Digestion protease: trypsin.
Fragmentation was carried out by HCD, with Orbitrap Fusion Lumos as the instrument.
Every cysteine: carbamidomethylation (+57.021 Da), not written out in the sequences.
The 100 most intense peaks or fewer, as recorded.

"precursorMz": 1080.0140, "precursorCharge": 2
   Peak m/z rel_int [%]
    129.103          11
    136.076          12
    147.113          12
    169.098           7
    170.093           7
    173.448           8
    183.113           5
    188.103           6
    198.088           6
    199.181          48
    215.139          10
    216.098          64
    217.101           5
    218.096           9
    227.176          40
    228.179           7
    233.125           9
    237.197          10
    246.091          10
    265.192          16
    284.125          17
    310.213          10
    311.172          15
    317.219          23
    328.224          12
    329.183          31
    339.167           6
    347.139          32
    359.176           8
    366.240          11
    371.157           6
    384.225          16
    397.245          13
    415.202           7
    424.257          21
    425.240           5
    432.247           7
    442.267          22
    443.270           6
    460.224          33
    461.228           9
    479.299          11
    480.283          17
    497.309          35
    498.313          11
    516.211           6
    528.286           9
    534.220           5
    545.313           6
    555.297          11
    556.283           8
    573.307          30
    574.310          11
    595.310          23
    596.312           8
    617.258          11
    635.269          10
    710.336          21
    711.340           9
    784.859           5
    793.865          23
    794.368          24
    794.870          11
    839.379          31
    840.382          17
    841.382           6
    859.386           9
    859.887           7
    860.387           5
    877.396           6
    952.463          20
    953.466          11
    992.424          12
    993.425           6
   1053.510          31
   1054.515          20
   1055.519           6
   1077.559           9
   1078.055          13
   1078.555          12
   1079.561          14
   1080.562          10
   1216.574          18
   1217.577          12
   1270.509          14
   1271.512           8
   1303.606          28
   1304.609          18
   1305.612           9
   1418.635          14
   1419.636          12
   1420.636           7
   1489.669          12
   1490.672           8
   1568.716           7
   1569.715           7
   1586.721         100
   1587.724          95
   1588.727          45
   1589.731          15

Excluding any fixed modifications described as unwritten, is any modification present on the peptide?
Modifications to report: none.

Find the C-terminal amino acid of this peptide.
That is lysine (K).

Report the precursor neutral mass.
From (m/z − 1.00728) × 2 we get 2158.013 Da.

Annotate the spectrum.
147.113 (y1 +K) | 317.219 (y3 +GL) | 432.247 (y4 +D) | 595.310 (y5 +Y) | 710.336 (y6 +D) | 839.379 (y7 +E) | 952.463 (y8 +I) | 1053.510 (y9 +T) | 1216.574 (y10 +Y) | 1303.606 (y11 +S) | 1418.635 (y12 +D) | 1489.669 (y13 +A) | 1586.721 (y14 +P) | 793.865 (y14++) | 859.386 (y15++ +M) | 227.176 (b2 +IL) | 328.224 (b3 +T) | 442.267 (b4 +N) | 573.307 (b5 +M) | 129.103 (y1-H2O) | 1568.716 (y14-H2O) | 784.859 (y14-H2O++) | 310.213 (b3-H2O) | 424.257 (b4-H2O) | 425.240 (b4-NH3) | 555.297 (b5-H2O) | 556.283 (b5-NH3) | 199.181 (a2) | 545.313 (a5) | 169.098 (internal PA) | 188.103 (internal TN-CO) | 198.088 (internal TN-H2O) | 215.139 (internal LT) | 216.098 (internal TN) | 218.096 (internal NM-CO) | 246.091 (internal NM) | 284.125 (internal PAD) | 311.172 (internal LTN-H2O) | 329.183 (internal LTN) | 347.139 (internal TNM) | 371.157 (internal PADS) | 460.224 (internal LTNM) | 534.220 (internal PADSY) | 635.269 (internal PADSYT) | 136.076 (Imm-Y) | 217.101 (internal TN isotope) | 228.179 (b2 isotope) | 443.270 (b4 isotope) | 461.228 (internal LTNM isotope) | 574.310 (b5 isotope) | 596.312 (y5 isotope) | 711.340 (y6 isotope) | 794.368 (y14++ isotope) | 794.870 (y14++ 2nd isotope) | 840.382 (y7 isotope) | 841.382 (y7 2nd isotope) | 859.887 (y15++ isotope) | 860.387 (y15++ 2nd isotope) | 953.466 (y8 isotope) | 1054.515 (y9 isotope) | 1055.519 (y9 2nd isotope) | 1217.577 (y10 isotope) | 1304.609 (y11 isotope) | 1305.612 (y11 2nd isotope) | 1419.636 (y12 isotope) | 1420.636 (y12 2nd isotope) | 1490.672 (y13 isotope) | 1569.715 (y14-H2O isotope) | 1587.724 (y14 isotope) | 1588.727 (y14 2nd isotope) | 1589.731 (y14 3rd isotope)

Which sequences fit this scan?
ILTNMPADSYTIEDYDGLK
Assignment confidence: 99%

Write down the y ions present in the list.
y1, y3, y4, y5, y6, y7, y8, y9, y10, y11, y12, y13, y14 and y15.

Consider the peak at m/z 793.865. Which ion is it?
m/z 793.865 is labelled y14++, which refers to the last 14 residues (PADSYTIEDYDGLK), charge 2+.

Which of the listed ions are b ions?
b2, b3, b4 and b5.